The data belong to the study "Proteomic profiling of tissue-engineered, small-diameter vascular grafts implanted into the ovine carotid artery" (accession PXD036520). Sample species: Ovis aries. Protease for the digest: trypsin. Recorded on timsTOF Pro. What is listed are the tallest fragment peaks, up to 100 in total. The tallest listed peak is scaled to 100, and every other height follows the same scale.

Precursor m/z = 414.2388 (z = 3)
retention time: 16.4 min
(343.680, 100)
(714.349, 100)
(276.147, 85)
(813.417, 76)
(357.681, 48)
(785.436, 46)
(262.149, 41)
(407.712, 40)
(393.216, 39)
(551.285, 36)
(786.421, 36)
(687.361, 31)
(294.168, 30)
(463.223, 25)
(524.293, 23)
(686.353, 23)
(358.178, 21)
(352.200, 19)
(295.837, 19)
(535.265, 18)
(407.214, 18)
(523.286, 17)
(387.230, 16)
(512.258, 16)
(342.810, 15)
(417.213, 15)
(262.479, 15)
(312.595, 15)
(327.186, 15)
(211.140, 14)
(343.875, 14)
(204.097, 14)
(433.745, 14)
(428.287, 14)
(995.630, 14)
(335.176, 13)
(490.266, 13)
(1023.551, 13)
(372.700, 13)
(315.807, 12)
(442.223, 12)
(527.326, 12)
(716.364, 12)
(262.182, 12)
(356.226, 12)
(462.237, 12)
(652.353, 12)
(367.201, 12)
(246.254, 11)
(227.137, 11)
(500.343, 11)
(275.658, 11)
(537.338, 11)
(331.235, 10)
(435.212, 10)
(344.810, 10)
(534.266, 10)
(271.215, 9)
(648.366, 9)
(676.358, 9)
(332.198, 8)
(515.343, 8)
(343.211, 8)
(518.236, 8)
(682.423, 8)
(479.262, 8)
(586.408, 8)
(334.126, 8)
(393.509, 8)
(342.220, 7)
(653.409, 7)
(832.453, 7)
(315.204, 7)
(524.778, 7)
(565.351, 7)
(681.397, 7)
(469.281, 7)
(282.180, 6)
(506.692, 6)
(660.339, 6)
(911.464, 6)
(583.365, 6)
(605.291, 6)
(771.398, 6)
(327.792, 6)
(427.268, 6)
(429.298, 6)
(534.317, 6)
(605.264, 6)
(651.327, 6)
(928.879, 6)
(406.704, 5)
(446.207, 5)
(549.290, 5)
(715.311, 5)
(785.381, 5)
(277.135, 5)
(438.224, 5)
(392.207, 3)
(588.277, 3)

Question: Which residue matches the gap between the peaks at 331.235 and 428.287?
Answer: The peaks are 97.052 apart, matching proline (P) with residue mass 97.053.

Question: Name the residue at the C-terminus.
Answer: That is lysine (K).

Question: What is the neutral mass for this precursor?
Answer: From (m/z − 1.00728) × 3 we get 1239.695 Da.

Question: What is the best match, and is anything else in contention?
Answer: HRWAYVPIAK - 0.99

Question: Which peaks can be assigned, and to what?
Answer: 331.235 (y3) | 428.287 (y4) | 294.168 (b2) | 551.285 (b4) | 276.147 (b4++) | 714.349 (b5) | 357.681 (b5++) | 813.417 (b6) | 407.214 (b6++) | 1023.551 (b8) | 462.237 (b3-H2O) | 463.223 (b3-NH3) | 523.286 (a4) | 686.353 (a5) | 282.180 (int(PIA))

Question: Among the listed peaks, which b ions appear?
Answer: b2, b4, b5, b6 and b8.

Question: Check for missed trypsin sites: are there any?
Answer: 1 left uncut: after R2.